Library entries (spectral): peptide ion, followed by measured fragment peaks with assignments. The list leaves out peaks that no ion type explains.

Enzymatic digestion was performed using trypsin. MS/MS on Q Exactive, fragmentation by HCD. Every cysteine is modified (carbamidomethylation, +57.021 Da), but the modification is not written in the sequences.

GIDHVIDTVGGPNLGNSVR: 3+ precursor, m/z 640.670
#1 110.07 = 548 immonium H
#2 143.12 = 788 a2+
#3 175.12 = 2201 y1+
#4 212.10 = 2892 b4++
#5 214.12 = 10000 internal-VGG
#6 253.09 = 632 internal-DH
#7 269.12 = 556 internal-GPN
#8 352.16 = 853 internal-DHV
#9 395.20 = 702 a4+
#10 420.22 = 1387 y8-NH3++
#11 423.20 = 1520 b4+
#12 428.73 = 2174 y8++
#13 475.26 = 1387 y4+
#14 494.27 = 1024 a5+
#15 515.26 = 461 y5-NH3+
#16 522.26 = 3057 b5+
#17 532.28 = 8383 y5+
#18 635.34 = 1460 b6+
#19 645.36 = 3728 y6+
#20 742.38 = 621 y7-NH3+
#21 750.38 = 1852 b7+
#22 759.41 = 2366 y7+
#23 833.42 = 1783 b8-H2O+
#24 839.44 = 492 y8-NH3+
#25 851.43 = 2311 b8+
#26 856.46 = 1998 y8+
#27 913.48 = 1157 y9+
#28 932.48 = 1031 b9-H2O+
#29 950.49 = 796 b9+
#30 953.47 = 1419 y10-NH3+
#31 970.50 = 5339 y10+
#32 1007.51 = 552 b10+
#33 1064.53 = 1066 b11+
Estimated confidence: almost certain, 99%

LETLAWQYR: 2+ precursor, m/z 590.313
#1 136.08 = 784 immonium Y
#2 157.13 = 258 internal-LA-CO
#3 158.09 = 425 y1-NH3+
#4 159.09 = 1340 immonium W
#5 175.12 = 2566 y1+
#6 185.13 = 468 internal-LA
#7 213.09 = 734 internal-ET-H2O
#8 215.14 = 9106 a2+
#9 225.12 = 290 b2-H2O+
#10 231.10 = 331 internal-ET
#11 243.13 = 6553 b2+
#12 258.12 = 551 internal-AW
#13 268.16 = 451 internal-TLA-H2O
#14 286.18 = 528 internal-TLA
#15 292.13 = 246 internal-QY
#16 315.14 = 563 internal-WQ
#17 321.16 = 754 y2-NH3+
#18 326.17 = 2529 b3-H2O+
#19 338.18 = 1615 y2+
#20 344.18 = 1904 b3+
#21 362.18 = 272 y5++
#22 386.18 = 613 internal-AWQ
#23 415.22 = 378 internal-ETLA
#24 439.25 = 273 b4-H2O+
#25 449.21 = 587 y3-NH3+
#26 466.24 = 2290 y3+
#27 635.29 = 714 y4-NH3+
#28 652.32 = 6836 y4+
#29 706.33 = 287 y5-NH3+
#30 723.36 = 10000 y5+
#31 836.44 = 3835 y6+
#32 937.49 = 8267 y7+
#33 1048.52 = 878 y8-H2O+
#34 1066.53 = 1238 y8+
Estimated confidence: almost certain, 99%